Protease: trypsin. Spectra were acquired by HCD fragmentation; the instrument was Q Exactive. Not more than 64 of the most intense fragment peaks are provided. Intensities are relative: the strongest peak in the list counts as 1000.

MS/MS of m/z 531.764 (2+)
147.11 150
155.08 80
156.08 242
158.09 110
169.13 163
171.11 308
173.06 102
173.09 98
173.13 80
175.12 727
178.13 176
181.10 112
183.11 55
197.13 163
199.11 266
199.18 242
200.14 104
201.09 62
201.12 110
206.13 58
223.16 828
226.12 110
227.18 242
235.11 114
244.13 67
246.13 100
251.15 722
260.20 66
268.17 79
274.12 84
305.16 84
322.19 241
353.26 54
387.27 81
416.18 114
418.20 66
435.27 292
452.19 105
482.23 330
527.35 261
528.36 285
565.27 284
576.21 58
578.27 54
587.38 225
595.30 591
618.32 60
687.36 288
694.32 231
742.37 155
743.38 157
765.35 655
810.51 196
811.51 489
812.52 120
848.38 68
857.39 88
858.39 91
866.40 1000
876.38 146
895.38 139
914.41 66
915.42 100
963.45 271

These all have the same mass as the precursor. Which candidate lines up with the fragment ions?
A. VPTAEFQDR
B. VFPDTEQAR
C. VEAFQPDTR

A, which is VPTAEFQDR. The b and y ion matches total 9 for A, 3 for B and 3 for C.

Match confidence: 99%
What each peak is:
866.40 y(7)
175.12 y(1)
765.35 y(6)
482.23 y(8)^2+
565.27 y(4)
963.45 y(8)
694.32 y(5)
197.13 b(2)
169.13 a(2)
158.09 y(1)-17
848.38 y(7)-18
418.20 y(3)